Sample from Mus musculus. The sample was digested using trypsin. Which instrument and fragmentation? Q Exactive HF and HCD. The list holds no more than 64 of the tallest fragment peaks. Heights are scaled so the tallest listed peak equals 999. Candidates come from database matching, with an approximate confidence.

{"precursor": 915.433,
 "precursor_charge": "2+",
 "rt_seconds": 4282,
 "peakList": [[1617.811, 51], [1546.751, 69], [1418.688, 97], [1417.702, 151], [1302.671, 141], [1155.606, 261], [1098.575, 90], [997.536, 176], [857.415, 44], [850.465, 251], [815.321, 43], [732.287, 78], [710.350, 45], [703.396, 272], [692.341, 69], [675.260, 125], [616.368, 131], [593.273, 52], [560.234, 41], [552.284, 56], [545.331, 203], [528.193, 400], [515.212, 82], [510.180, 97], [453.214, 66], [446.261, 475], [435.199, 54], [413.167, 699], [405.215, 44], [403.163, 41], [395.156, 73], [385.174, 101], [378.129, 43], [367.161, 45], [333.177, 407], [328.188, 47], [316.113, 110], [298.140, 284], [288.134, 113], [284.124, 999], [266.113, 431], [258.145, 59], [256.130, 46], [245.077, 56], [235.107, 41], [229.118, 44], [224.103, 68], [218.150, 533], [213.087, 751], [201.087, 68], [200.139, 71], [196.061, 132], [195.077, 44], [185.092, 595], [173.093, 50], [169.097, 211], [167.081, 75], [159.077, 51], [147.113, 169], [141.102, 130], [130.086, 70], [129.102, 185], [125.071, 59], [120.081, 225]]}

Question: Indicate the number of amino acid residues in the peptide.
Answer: 17 residues.

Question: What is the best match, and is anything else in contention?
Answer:
1. DPAEDFGTFFSAVIDAK, 99%

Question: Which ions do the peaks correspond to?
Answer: 284.124 = b3, 213.087 = b2, 413.167 = b4, 185.092 = a2, 218.150 = y2, 446.261 = y4, 266.113 = b3-18, 333.177 = y3, 528.193 = b5, 298.140 = internal-PAE, 703.396 = y7, 1155.606 = y11, 850.465 = y8, 120.081 = immonium F, 169.097 = internal-PA, 545.331 = y5, 129.102 = y1-18, 997.536 = y9, 147.113 = y1, 1417.702 = y13, 1302.671 = y12, 616.368 = y6, 141.102 = internal-PA-28, 675.260 = b6, 316.113 = internal-AED, 385.174 = a4, 510.180 = b5-18, 1098.575 = y10, 732.287 = b7, 395.156 = b4-18, 200.139 = y2-18, 130.086 = y1-17, 1546.751 = y14, 201.087 = internal-AE, 453.214 = internal-FGTF, 258.145 = internal-SAV, 245.077 = internal-ED, 159.077 = internal-GT, 173.093 = internal-AE-28, 328.188 = internal-VID, 256.130 = a3, 405.215 = internal-FSAV, 229.118 = internal-ID, 195.077 = b2-18, 815.321 = b8-18, 560.234 = internal-PAEDF, 235.107 = internal-FS

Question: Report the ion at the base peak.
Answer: The peak at m/z 284.124 comes from b3, that is, the first 3 residues (DPA), charge 1+.

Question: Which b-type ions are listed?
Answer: b2, b3, b4, b5, b6 and b7.

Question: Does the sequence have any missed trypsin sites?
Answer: No site was missed.

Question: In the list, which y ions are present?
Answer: y1, y2, y3, y4, y5, y6, y7, y8, y9, y10, y11, y12, y13 and y14.